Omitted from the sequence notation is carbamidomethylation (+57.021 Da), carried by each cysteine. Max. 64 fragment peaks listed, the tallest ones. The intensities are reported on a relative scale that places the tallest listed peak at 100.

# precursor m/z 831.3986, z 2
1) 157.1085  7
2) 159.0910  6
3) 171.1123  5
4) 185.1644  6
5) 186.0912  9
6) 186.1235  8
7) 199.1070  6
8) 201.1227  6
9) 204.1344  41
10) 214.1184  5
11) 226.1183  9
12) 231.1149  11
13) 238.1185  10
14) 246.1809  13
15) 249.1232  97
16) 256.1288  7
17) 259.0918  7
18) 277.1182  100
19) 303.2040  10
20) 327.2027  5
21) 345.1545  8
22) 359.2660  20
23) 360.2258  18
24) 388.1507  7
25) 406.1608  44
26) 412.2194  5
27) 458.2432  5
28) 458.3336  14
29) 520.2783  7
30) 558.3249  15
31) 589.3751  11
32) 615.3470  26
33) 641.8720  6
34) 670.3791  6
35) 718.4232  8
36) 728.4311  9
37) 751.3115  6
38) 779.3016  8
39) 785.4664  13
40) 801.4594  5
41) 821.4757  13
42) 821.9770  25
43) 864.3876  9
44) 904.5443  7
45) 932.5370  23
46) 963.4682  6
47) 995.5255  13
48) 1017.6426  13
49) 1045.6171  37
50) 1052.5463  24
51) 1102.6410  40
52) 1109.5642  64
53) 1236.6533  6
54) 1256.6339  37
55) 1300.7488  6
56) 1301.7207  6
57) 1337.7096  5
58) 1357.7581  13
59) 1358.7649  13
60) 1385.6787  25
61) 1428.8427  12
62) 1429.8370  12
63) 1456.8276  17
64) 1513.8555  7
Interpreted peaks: y2 (246.1809); y3 (359.2660); y4 (458.3336); y5 (589.3751); y6 (718.4232); y8 (995.5255); y9 (1052.5463); y10 (1109.5642); y11 (1256.6339); y12 (1385.6787); b2 (277.1182); b3 (406.1608); b3-H2O (388.1507); a2 (249.1232); internal MV (231.1149); internal EE (259.0918)
Match: FEEFGGYNEMVLVK (0.99)
Mods: none; Monoisotopic mass: 1660.7807 Da; Error: +1.2 ppm; Share of listed intensity explained: 48%; Bonds covered: 10 of 13; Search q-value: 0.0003; Protein match: GTP cyclohydrolase 1 (folE, O66603); Residues: 53-66; Species: Aquifex aeolicus

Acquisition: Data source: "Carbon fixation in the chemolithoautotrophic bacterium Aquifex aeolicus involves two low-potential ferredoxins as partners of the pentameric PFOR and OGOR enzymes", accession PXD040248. Derived from Aquifex aeolicus. Recorded for this sample: strain: VF5; material: cells; medium: SME mineral medium with thiosulfate under H2/CO2; time: late exponential phase; extract: total protein extract (5% SDS), S-Trap digestion. Proteolysis was carried out with trypsin. For these measurements the instrument was Q Exactive and fragmentation was done by HCD.